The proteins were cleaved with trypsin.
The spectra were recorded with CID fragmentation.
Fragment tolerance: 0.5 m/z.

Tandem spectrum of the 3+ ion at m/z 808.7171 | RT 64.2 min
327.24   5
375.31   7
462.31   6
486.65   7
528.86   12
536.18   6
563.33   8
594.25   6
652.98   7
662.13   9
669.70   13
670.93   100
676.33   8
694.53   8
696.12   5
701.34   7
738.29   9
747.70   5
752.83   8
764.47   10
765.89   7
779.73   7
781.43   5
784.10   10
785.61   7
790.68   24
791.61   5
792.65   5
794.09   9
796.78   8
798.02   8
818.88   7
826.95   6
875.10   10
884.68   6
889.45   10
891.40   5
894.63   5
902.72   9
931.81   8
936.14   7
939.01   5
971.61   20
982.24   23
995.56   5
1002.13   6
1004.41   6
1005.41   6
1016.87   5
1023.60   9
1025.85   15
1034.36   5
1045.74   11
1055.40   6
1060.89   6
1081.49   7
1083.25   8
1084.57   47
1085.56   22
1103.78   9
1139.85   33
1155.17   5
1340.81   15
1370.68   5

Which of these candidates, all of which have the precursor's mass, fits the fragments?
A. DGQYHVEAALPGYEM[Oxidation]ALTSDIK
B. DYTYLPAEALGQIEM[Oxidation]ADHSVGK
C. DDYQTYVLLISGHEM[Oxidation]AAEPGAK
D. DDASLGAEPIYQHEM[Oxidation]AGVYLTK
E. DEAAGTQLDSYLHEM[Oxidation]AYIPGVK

The answer is A.

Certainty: 99%
Matched peaks: 670.93 = y12++ | 1084.57 = b10 | 1139.85 = b21++ | 982.24 = b18++ | 1085.56 = b10 M+1 | 971.61 = b9 | 1340.81 = y12 | 1025.85 = b19++ | 875.10 = b16++ | 1023.60 = y9 | 662.13 = y12-H2O++ | 931.81 = b17++ | 563.33 = y5 | 676.33 = y6 | 1083.25 = b20++ | 701.34 = b13++ | 765.89 = b14++ | 375.31 = y3 | 462.31 = y4 | 894.63 = y8 | 1155.17 = y21++ | 747.70 = y7